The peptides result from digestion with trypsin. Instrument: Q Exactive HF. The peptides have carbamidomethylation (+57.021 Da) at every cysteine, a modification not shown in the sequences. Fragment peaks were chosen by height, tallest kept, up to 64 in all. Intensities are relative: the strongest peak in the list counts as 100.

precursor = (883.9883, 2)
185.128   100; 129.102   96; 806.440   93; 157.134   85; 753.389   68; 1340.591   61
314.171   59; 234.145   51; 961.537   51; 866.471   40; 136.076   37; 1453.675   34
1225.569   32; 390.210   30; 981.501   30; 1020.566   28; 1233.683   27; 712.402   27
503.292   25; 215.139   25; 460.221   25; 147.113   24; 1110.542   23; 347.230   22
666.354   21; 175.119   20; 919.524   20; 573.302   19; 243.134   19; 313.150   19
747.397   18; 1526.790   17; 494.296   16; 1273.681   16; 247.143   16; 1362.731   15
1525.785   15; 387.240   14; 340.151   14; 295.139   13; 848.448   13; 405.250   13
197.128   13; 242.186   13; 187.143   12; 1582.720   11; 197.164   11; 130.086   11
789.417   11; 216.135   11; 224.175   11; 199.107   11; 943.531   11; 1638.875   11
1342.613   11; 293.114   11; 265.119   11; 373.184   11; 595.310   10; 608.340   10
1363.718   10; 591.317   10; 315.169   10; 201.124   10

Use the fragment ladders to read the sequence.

The precursor at m/z 883.9883, charge 2+, has a neutral mass of 1765.962 Da.

Start at 19.018 (water plus a proton) and follow the y series from the C-terminus:
y1 147.113: +128.095 = K
y2 234.145: +87.032 = S
y3 347.230: +113.085 = L/I
y4 494.296: +147.066 = F
y5 608.340: +114.044 = N
y7 806.440: +198.100 = possibly P + T (order not shown)
y8 919.524: +113.084 = L/I
y9 1020.566: +101.042 = T
y? 1233.683: +213.117 = possibly G + R, or N + V (order not shown)
y? 1362.731: +129.048 = E
y? 1525.785: +163.054 = Y
y? 1638.875: +113.090 = L/I
The whole peptide (MH+) lies 128.09 above the last y ion, matching K

b ions in order from the N-terminus, measured from a proton (1.007):
b2 242.186: +241.179 = possibly K + L/I (order not shown)
b3 405.250: +163.064 = Y
b? 591.317: +186.067 = possibly W, or A + D, or E + G (order not shown)
b? 747.397: +156.080 = possibly G + V (order not shown)
b? 848.448: +101.051 = T
b? 961.537: +113.089 = L/I
b? 1273.681: +312.144 = a stretch of undetermined residues

Joining the ladders at b 591.317 and y 1233.683: 57.02 = G

Reading, N- to C-terminus: KLYEG[156.080]TL[198.100]NFLSK (unresolved stretches are given as masses). Any L could be I.

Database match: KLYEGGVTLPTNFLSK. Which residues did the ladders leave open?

The gap of 156.080 is GV, calculated 156.090.
The gap of 198.100 is PT, calculated 198.100.
Whole peptide: calculated 1765.961 Da, measured 1765.962.

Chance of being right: 99%
Labelled peaks: y(1) at 147.113; y(2) at 234.145; y(3) at 347.230; y(4) at 494.296; y(5) at 608.340; y(7) at 806.440; y(8) at 919.524; y(9) at 1020.566; y(12) at 1233.683; y(13) at 1362.731; y(14) at 1525.785; y(15) at 1638.875; b(2) at 242.186; b(3) at 405.250; b(5) at 591.317; b(7) at 747.397; b(8) at 848.448; b(9) at 961.537; b(12) at 1273.681; y(1)-H2O at 129.102; y(1)-NH3 at 130.086; y(2)-H2O at 216.135; y(7)-NH3 at 789.417; b(2)-H2O at 224.175; b(3)-H2O at 387.240; b(5)-H2O at 573.302; b(9)-H2O at 943.531; internal PTN-H2O at 295.139; internal PTN at 313.150; internal GGVT at 315.169; internal PTNF at 460.221; Imm-Y at 136.076; y(14) iso1 at 1526.790